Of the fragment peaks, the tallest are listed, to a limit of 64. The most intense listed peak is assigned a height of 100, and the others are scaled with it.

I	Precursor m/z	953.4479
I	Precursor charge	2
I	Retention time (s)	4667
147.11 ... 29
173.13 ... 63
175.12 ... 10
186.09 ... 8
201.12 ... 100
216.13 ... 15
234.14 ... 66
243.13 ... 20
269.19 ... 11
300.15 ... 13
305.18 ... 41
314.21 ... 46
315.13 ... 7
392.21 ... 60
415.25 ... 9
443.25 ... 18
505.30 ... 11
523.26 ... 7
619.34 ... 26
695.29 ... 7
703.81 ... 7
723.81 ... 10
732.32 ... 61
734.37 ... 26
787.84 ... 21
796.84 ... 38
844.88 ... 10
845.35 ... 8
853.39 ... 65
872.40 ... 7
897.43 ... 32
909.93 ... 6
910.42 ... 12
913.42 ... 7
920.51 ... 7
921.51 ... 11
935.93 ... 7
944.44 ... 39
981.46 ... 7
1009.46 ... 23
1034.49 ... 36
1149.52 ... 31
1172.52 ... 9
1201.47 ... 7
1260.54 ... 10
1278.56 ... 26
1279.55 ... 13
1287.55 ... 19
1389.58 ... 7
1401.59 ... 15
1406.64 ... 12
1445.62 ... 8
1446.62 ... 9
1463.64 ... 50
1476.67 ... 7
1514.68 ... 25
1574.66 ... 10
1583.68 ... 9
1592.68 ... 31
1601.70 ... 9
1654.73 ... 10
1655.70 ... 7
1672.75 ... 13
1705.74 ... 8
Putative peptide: SLLEGQEDHYN(deam)NLSASK (firm, 99%)
Modifications: deamidation on N11; Calculated mass: 1904.8752 Da; Mass error: +3.2 ppm; Share of listed intensity explained: 92%; Backbone bonds with an ion: 16 of 16; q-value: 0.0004; Precursor neutral mass: 1904.881 Da
Fragment ions: y1 +K 147.11, y2 +S 234.14, y3 +A 305.18, y4 +S 392.21, y5 +L 505.30, y6 +N 619.34, y7 +N(deam) 734.37, y8 +Y 897.43, y9 +H 1034.49, y10 +D 1149.52, y11 +E 1278.56, y12(2+) +Q 703.81, y13 +G 1463.64, y13(2+) 732.32, y14 +E 1592.68, y14(2+) 796.84, y15(2+) +L 853.39, y16(2+) +L 909.93, b2 +SL 201.12, b3 +L 314.21, b4 +E 443.25, b8 872.40, b9 +H 1009.46, b10 +Y 1172.52, b11 +N(deam) 1287.55, b12 +N 1401.59, b13 +L 1514.68, b14 +S 1601.70, b15 +A 1672.75, y2-H2O 216.13, y11-H2O 1260.54, y12-NH3 1389.58, y12-NH3(2+) 695.29, y13-H2O 1445.62, y13-NH3 1446.62, y13-NH3(2+) 723.81, y14-H2O 1574.66, y14-H2O(2+) 787.84, y15-NH3(2+) 844.88, b14-H2O 1583.68, b15-H2O 1654.73, b15-NH3 1655.70, a2 173.13, a4 415.25, a9 981.46, precursor-H2O(2+) 944.44, int(GQ) 186.09, int(LE) 243.13, int(LEG) 300.15, int(EGQ) 315.13, y16(2+) 13C 910.42

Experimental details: The study covers Homo sapiens and Mus musculus. Proteolysis was carried out with trypsin. MS instrument: Q Exactive.